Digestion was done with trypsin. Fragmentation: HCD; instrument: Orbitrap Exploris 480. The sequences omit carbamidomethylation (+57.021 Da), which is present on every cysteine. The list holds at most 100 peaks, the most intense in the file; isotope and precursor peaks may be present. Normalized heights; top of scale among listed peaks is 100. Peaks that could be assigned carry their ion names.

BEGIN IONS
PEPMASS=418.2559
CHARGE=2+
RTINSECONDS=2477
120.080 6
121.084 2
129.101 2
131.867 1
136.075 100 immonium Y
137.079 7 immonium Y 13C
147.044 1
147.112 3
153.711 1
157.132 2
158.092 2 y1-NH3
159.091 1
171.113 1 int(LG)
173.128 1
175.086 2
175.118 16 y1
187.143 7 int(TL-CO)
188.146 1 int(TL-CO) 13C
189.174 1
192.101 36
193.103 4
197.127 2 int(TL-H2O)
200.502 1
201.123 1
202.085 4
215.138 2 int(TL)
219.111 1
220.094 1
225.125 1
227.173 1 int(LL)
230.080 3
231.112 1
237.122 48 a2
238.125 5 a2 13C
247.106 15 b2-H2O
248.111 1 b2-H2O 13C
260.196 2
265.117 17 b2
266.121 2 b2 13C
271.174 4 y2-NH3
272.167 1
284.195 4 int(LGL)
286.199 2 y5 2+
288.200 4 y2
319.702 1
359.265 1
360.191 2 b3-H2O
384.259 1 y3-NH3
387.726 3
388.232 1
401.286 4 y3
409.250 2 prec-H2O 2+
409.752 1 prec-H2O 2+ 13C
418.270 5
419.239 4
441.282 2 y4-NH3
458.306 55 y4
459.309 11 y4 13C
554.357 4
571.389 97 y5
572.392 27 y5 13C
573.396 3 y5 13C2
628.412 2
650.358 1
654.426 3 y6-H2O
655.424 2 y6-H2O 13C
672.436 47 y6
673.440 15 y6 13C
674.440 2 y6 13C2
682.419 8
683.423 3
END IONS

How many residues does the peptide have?
7 residues in total.

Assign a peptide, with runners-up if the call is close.
YTLGLLR
P(correct): 99%

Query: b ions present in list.
b2.